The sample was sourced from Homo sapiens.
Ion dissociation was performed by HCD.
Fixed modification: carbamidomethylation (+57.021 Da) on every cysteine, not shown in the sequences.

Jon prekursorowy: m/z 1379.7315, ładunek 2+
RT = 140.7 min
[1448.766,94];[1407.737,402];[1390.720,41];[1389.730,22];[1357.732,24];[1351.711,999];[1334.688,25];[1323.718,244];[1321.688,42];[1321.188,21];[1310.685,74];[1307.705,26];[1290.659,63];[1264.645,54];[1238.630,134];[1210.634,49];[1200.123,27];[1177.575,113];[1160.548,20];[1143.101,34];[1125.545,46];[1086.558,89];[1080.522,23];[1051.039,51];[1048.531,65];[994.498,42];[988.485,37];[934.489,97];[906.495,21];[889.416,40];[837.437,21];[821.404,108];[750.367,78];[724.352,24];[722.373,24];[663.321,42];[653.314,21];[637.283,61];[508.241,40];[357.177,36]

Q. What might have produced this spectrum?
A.
- SGNTFRPEVHLLPPPSEELALNELV (0.99)

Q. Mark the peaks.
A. 357.177 internal LNE, 508.241 internal PPPSE, 637.283 internal PPPSEE, 653.314 internal PPSEEL, 663.321 b6, 889.416 b8, 988.485 b9, 994.498 b18++, 1051.039 b19++, 1086.558 b20++, 1125.545 b10, 1143.101 b21++, 1200.123 b22++, 1210.634 a11, 1238.630 b11, 1264.645 b23++, 1307.705 y23++, 1310.685 y12, 1321.188 b24++, 1321.688 b24++ isotope, 1323.718 a12, 1334.688 b12-NH3, 1351.711 b12, 1389.730 y13-H2O, 1390.720 y13-NH3, 1407.737 y13, 1448.766 b13

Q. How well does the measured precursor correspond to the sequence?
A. The error is +5.3 ppm, given a calculated m/z of 1379.7241.

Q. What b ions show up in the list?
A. b6, b8, b9, b10, b11, b12, b13, b18, b19, b20, b21, b22, b23 and b24.

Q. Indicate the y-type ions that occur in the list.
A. y12, y13 and y23.

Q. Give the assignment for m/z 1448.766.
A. It is b13 at m/z 1448.766: the first 13 residues (SGNTFRPEVHLLP), charge 1+.